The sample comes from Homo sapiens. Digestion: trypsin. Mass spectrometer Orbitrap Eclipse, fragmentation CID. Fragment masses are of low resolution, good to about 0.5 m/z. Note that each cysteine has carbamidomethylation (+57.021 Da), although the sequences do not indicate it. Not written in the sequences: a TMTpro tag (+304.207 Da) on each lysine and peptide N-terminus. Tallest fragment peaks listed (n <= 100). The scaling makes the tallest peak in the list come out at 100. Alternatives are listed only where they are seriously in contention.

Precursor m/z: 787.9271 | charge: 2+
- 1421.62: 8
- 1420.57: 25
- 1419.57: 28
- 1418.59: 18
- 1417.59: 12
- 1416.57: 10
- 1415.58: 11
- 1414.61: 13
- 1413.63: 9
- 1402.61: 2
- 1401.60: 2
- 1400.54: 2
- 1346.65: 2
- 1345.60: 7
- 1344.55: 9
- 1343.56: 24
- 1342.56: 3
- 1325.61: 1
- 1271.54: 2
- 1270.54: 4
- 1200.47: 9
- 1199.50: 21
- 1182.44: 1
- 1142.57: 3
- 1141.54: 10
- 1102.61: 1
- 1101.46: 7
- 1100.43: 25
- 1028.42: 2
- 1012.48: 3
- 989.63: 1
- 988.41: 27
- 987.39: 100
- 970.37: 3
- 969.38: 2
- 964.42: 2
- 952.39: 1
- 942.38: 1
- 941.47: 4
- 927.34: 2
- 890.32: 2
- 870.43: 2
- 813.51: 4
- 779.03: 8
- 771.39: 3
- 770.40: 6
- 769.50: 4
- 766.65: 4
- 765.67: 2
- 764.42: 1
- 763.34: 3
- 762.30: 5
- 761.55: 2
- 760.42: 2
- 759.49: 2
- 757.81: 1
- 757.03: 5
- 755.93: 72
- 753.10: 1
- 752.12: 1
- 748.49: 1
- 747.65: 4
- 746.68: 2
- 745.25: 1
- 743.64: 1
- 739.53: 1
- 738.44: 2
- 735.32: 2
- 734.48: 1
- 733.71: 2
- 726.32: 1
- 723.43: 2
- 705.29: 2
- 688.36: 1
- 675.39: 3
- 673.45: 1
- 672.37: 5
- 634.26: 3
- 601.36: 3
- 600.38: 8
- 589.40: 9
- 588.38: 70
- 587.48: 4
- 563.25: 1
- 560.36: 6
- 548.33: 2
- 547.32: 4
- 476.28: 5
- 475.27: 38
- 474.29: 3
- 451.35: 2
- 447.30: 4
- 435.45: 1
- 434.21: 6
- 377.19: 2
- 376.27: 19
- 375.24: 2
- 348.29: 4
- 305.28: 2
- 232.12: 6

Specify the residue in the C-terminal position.
Arginine (R)

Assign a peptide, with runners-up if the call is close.
AVIPQGAAESDGR
Reliability: confident

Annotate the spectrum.
y2	232.12
a1	348.29
b1	376.27
b1 M+1	377.19
y4	434.21
a2	447.30
b2	475.27
b2 M+1	476.28
a3	560.36
b3	588.38
b3 M+1	589.40
y12++	600.38
y6	634.26
y7	705.29
y8	762.30
y8 M+1	763.34
precursor-H2O++	779.03
b5	813.51
b7	941.47
b7 M+1	942.38
y10-H2O	969.38
y10-NH3	970.37
y10	987.39
y10 M+1	988.41
b8	1012.48
y11	1100.43
y11 M+1	1101.46
b9	1141.54
b9 M+1	1142.57
y12	1199.50
y12 M+1	1200.47
b11	1343.56
b11 M+1	1344.55
b12	1400.54
b12 M+1	1401.60

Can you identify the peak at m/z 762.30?
The peak at m/z 762.30 is y8: the last 8 residues (GAAESDGR), charge 1+.

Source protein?
Tyrosine-protein phosphatase non-receptor type 13 (PTPN13, Q12923), residues 1399 to 1411.

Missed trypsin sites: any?
The peptide contains none.